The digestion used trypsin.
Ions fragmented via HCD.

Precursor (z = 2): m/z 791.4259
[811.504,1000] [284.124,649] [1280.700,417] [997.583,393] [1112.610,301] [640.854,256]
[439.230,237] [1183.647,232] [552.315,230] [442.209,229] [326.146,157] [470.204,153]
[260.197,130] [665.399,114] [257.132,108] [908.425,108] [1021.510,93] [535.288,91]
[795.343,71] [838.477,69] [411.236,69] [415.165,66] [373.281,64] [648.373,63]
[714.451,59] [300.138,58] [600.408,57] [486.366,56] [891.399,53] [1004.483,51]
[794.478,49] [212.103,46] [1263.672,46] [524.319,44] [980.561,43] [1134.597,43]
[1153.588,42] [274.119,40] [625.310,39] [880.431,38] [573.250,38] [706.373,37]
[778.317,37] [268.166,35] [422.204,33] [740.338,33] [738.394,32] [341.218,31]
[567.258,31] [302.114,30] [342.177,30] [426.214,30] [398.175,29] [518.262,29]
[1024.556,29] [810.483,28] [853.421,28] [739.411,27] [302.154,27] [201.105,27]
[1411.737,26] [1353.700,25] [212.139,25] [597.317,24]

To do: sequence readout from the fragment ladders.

Precursor record: m/z 791.4259 | charge 2+ | neutral mass 1580.837 Da.

Beginning at water plus a proton (19.018), read the y ions from the C-terminus:
y2 260.197: +241.179 = possibly K + L/I
y3 373.281: +113.084 = L/I
y4 486.366: +113.085 = L/I
y5 600.408: +114.042 = N
y6 714.451: +114.043 = N
y7 811.504: +97.053 = P
y8 997.583: +186.079 = W
y9 1112.610: +115.027 = D
y10 1183.647: +71.037 = A
y11 1280.700: +97.053 = P
y12 1411.737: +131.037 = M
From the last y ion up to MH+: 170.11 = possibly A + V, or G + L/I

Sequence with mass gaps: [gap 170.11]MPADWPNNLL[gap 241.179]. Mass does not tell L from I, so L stands for either.

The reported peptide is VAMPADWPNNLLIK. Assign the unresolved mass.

170.11 = VA (calculated 170.106)
241.179 = IK (calculated 241.179)
Calculated mass 1580.838 Da; observed 1580.837 Da.

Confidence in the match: very strong, 99%
Explained peaks: 260.197 (y2); 373.281 (y3); 486.366 (y4); 600.408 (y5); 714.451 (y6); 811.504 (y7); 997.583 (y8); 1112.610 (y9); 1183.647 (y10); 1280.700 (y11); 640.854 (y11++); 1411.737 (y12); 706.373 (y12++); 302.154 (b3); 794.478 (y7-NH3); 980.561 (y8-NH3); 1263.672 (y11-NH3); 567.258 (b6-H2O); 212.103 (internal PN); 274.119 (internal DW-CO); 284.124 (internal PAD); 300.138 (internal AMP); 302.114 (internal DW); 326.146 (internal PNN); 341.218 (internal NLL); 342.177 (internal NNL); 415.165 (internal MPAD); 439.230 (internal PNNL); 470.204 (internal PADW); 552.315 (internal PNNLL); 665.399 (internal PNNLLI)